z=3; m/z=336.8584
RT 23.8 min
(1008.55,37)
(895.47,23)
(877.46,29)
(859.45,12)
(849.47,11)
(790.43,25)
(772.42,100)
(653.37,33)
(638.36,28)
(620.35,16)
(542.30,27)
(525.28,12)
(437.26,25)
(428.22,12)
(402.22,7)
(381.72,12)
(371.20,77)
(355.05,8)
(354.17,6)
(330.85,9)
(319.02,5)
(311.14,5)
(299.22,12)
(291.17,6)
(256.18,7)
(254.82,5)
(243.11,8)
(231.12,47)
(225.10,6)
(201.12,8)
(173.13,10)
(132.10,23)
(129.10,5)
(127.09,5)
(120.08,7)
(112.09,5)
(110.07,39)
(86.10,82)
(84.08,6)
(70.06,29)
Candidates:
- RVDGPKHSL (prob. 0.99)
Modifications: none | Formula: C43H73N15O13 | Precursor mass error: +2.1 ppm | Bond coverage: 7 of 8 | From protein: Ras-related GTP-binding protein A (RRAGA, Q7L523) | Taxon: Homo sapiens | Neutral mass: 1007.553 Da
Annotated peaks:
  132.10 y1
  291.17 y5^2
  638.36 y6
  256.18 b2
  371.20 b3
  428.22 b4
  525.28 b5
  653.37 b6
  790.43 b7
  877.46 b8
  201.12 y2-18
  620.35 y6-18
  354.17 b3-17
  772.42 b7-18
  859.45 b8-18
  849.47 a8
  330.85 parent-18^3
  1008.55 parent
  225.10 internal HS
  70.06 P immonium
  84.08 K-17 immonium
  86.10 L/I immonium
  110.07 H immonium
  112.09 R-17 immonium

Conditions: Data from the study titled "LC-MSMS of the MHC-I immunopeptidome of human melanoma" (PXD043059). Material from Homo sapiens was analysed. Conditions of this sample: extract: MHC class I immunoprecipitated peptides. Protease digestion: not performed. The instrument used was orbitrap.